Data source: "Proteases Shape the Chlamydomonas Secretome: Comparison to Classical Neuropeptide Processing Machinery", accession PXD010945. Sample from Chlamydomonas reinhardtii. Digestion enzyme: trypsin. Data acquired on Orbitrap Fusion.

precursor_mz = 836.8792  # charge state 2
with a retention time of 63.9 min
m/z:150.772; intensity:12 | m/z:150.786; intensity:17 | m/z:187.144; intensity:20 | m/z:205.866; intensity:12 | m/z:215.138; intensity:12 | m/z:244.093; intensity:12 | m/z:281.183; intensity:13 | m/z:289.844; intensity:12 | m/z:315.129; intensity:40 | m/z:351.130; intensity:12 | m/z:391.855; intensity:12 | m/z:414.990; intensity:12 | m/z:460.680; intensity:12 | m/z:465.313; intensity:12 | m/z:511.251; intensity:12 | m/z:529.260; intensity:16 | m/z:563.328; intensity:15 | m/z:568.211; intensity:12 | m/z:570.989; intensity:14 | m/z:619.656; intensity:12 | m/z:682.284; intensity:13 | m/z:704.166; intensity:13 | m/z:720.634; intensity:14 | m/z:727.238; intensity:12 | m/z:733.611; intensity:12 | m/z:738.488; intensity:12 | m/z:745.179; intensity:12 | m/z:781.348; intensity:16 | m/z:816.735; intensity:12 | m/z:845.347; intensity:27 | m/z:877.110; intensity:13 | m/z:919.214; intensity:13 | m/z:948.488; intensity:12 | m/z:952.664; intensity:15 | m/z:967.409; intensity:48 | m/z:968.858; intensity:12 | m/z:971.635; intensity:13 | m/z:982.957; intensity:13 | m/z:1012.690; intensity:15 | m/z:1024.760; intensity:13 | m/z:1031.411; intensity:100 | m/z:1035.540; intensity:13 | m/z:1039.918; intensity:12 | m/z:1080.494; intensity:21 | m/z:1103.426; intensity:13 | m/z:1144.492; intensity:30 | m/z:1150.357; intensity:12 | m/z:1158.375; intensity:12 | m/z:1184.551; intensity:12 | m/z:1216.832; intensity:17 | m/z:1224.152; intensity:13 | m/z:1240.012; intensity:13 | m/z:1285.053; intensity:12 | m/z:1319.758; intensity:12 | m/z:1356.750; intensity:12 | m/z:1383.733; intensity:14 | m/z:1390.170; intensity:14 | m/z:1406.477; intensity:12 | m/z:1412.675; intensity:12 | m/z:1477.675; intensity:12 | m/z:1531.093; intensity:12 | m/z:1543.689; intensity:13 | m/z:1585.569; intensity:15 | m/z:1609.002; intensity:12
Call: TLNEAIGEYSSDAM[Oxidation]R
Estimated confidence: strong
Mods: oxidation on M14
Elemental formula: C68H109N19O28S
Monoisotopic mass: 1671.7410 Da
Precursor error: +1.7 ppm
Share of listed intensity explained: 35%
Bonds covered: 5 of 14
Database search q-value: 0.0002
Protein match: Leucine--tRNA ligase (CHLRE_06g293582v5, A0A2K3DQF5)
Protein positions: 116-130
Residues whose order the peaks leave open: T1-L2, N3-A5, G7-E8, S10-R15
Labelled peaks:
m/z:150.772; intensity:12; annotation:? | m/z:150.786; intensity:17; annotation:? | m/z:187.144; intensity:20; annotation:a2 | m/z:205.866; intensity:12; annotation:? | m/z:215.138; intensity:12; annotation:b2 | m/z:244.093; intensity:12; annotation:? | m/z:281.183; intensity:13; annotation:? | m/z:289.844; intensity:12; annotation:? | m/z:315.129; intensity:40; annotation:internal-NEA | m/z:351.130; intensity:12; annotation:? | m/z:391.855; intensity:12; annotation:? | m/z:414.990; intensity:12; annotation:? | m/z:460.680; intensity:12; annotation:? | m/z:465.313; intensity:12; annotation:? | m/z:511.251; intensity:12; annotation:b5-H2O | m/z:529.260; intensity:16; annotation:b5 | m/z:563.328; intensity:15; annotation:? | m/z:568.211; intensity:12; annotation:? | m/z:570.989; intensity:14; annotation:? | m/z:619.656; intensity:12; annotation:? | m/z:682.284; intensity:13; annotation:y6 | m/z:704.166; intensity:13; annotation:? | m/z:720.634; intensity:14; annotation:? | m/z:727.238; intensity:12; annotation:? | m/z:733.611; intensity:12; annotation:? | m/z:738.488; intensity:12; annotation:? | m/z:745.179; intensity:12; annotation:? | m/z:781.348; intensity:16; annotation:y7-CH4SO | m/z:816.735; intensity:12; annotation:? | m/z:845.347; intensity:27; annotation:y7 | m/z:877.110; intensity:13; annotation:? | m/z:919.214; intensity:13; annotation:? | m/z:948.488; intensity:12; annotation:? | m/z:952.664; intensity:15; annotation:? | m/z:967.409; intensity:48; annotation:y9-CH4SO | m/z:968.858; intensity:12; annotation:? | m/z:971.635; intensity:13; annotation:? | m/z:982.957; intensity:13; annotation:? | m/z:1012.690; intensity:15; annotation:? | m/z:1024.760; intensity:13; annotation:? | m/z:1031.411; intensity:100; annotation:y9 | m/z:1035.540; intensity:13; annotation:? | m/z:1039.918; intensity:12; annotation:? | m/z:1080.494; intensity:21; annotation:y10-CH4SO | m/z:1103.426; intensity:13; annotation:? | m/z:1144.492; intensity:30; annotation:y10 | m/z:1150.357; intensity:12; annotation:? | m/z:1158.375; intensity:12; annotation:? | m/z:1184.551; intensity:12; annotation:? | m/z:1216.832; intensity:17; annotation:? | m/z:1224.152; intensity:13; annotation:? | m/z:1240.012; intensity:13; annotation:? | m/z:1285.053; intensity:12; annotation:? | m/z:1319.758; intensity:12; annotation:? | m/z:1356.750; intensity:12; annotation:? | m/z:1383.733; intensity:14; annotation:? | m/z:1390.170; intensity:14; annotation:? | m/z:1406.477; intensity:12; annotation:? | m/z:1412.675; intensity:12; annotation:? | m/z:1477.675; intensity:12; annotation:? | m/z:1531.093; intensity:12; annotation:? | m/z:1543.689; intensity:13; annotation:? | m/z:1585.569; intensity:15; annotation:? | m/z:1609.002; intensity:12; annotation:?